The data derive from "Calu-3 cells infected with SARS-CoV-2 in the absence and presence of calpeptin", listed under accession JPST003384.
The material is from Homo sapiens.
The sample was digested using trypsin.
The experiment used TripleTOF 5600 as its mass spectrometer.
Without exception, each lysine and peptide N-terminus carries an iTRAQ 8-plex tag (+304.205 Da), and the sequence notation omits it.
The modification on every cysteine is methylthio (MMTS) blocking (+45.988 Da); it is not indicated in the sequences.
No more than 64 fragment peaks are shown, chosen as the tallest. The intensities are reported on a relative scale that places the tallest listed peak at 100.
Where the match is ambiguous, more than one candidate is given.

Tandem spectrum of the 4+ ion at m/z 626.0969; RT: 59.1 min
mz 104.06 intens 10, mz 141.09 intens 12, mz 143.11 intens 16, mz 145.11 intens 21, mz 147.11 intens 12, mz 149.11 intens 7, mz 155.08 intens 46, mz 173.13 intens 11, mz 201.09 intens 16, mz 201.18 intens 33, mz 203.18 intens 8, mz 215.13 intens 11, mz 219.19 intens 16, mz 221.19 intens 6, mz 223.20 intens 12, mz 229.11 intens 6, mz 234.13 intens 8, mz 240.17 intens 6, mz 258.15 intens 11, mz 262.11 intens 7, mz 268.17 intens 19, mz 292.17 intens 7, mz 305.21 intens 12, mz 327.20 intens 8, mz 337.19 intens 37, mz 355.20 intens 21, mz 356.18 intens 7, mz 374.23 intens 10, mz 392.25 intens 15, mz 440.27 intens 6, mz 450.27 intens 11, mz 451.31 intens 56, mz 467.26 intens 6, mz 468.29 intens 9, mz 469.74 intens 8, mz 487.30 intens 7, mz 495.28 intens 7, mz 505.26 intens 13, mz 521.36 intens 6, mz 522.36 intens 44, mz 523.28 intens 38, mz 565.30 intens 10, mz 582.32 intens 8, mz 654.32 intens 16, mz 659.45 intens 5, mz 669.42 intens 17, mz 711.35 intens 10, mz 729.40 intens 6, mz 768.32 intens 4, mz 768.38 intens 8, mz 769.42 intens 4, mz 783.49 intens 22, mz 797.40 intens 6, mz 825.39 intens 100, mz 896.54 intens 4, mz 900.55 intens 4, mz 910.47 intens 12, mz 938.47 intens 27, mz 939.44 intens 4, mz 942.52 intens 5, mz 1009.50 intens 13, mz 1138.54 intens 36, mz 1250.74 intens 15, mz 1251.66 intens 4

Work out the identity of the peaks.
y1	451.31
y2	522.36
y3	669.42
y5	896.54
y9	1250.74
b1	392.25
b2	523.28
b3	654.32
b4	711.35
b5	768.38
b6	825.39
b7	938.47
b8	1009.50
b9	1138.54
b10	1251.66
y5-NH3^2+	440.27
a2	495.28
a7	910.47
int(PG)	155.08
int(AE)	201.09
int(IPG)	268.17
int(PGLS)	355.20
int(PGLSIN)	582.32
intact tag	305.21

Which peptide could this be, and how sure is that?
1. SMMGGGLAEIPGLSINFAK (0.99)

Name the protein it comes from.
Peroxisomal multifunctional enzyme type 2 (HSD17B4, P51659), residues 385 to 403.

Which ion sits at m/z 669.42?
m/z 669.42 = y3; the last 3 residues (FAK), charge 1+.

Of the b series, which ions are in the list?
b1, b2, b3, b4, b5, b6, b7, b8, b9 and b10.

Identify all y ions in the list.
y1, y2, y3, y5 and y9.